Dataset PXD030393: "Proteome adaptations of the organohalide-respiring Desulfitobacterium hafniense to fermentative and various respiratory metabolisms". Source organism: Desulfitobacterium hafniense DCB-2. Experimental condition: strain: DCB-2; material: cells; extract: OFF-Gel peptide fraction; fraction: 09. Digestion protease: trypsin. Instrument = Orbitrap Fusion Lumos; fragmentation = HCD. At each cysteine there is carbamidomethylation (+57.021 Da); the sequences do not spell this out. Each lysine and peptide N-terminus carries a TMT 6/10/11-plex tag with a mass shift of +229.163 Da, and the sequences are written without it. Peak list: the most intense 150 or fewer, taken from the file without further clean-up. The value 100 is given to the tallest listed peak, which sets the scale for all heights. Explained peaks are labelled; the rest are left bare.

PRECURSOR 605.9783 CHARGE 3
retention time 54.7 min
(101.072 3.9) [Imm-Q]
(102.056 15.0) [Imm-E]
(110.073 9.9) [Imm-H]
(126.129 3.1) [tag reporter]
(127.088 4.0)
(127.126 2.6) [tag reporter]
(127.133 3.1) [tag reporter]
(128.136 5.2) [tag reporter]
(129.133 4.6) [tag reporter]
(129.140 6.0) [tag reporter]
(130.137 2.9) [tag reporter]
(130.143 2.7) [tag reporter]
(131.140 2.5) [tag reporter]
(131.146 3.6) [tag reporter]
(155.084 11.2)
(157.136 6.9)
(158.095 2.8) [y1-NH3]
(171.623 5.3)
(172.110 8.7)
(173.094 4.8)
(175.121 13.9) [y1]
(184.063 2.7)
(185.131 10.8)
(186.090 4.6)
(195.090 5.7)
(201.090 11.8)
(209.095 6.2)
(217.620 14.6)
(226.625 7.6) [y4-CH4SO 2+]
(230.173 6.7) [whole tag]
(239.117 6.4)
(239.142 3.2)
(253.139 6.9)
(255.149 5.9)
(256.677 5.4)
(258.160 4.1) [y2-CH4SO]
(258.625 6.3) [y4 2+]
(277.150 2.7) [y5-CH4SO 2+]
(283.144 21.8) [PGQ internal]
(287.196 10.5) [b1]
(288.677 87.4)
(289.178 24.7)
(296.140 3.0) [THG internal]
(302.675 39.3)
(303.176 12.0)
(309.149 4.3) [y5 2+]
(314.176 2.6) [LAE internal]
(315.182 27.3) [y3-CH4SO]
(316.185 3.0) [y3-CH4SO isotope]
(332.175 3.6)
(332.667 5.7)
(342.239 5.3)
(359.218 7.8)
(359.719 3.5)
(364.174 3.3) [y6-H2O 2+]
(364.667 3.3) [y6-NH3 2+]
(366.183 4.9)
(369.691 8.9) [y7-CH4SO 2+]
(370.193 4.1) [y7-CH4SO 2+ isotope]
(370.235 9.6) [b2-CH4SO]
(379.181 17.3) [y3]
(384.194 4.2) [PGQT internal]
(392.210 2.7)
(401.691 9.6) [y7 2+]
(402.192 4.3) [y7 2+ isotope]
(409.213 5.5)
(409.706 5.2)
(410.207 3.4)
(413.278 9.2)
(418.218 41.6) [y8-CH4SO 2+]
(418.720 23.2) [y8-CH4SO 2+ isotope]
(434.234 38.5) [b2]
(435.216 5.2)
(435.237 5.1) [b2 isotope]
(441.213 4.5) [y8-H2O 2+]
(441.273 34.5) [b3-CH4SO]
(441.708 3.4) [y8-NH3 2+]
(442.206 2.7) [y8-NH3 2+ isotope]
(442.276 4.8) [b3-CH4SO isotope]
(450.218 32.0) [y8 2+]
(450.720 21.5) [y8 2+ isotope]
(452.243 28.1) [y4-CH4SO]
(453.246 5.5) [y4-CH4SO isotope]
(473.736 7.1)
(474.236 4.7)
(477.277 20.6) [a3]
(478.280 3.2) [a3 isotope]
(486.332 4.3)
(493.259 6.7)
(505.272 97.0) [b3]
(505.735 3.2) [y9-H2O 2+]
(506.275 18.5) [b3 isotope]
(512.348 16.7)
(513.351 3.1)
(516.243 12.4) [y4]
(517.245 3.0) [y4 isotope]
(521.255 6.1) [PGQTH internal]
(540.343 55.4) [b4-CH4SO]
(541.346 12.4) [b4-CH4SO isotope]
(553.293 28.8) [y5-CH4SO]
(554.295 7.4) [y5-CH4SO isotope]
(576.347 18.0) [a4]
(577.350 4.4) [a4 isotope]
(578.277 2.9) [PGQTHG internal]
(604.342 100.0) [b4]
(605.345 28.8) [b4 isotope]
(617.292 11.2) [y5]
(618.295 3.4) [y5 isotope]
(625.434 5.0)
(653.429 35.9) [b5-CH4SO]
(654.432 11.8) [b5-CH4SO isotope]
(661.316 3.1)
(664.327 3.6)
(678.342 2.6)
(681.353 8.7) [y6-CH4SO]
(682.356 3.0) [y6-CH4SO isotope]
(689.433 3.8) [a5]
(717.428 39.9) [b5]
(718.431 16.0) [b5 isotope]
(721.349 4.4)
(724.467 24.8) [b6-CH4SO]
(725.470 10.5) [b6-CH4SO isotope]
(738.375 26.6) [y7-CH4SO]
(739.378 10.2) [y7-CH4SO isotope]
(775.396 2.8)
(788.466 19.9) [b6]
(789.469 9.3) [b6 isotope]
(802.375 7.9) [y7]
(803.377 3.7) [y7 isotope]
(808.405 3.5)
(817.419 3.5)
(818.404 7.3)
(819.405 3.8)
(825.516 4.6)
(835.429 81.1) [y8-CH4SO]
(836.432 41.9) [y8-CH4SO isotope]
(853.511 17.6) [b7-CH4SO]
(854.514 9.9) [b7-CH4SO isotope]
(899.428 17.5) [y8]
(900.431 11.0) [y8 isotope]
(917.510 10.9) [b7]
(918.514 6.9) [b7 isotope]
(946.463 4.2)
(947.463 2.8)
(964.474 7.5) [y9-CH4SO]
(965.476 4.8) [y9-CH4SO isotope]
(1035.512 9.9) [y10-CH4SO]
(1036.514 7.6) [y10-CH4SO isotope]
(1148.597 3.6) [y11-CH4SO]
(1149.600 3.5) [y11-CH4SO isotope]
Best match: GM[Oxidation]AVLAEPGQTHGM[Oxidation]R
Conf.: firm, 99%
PTMs: oxidation on M2 and oxidation on M14
Formula: C72[13C]4H127N22[15N]O24S2
Precursor mass error: +8.8 ppm
Order taken from the database: G9-Q10, G13-M14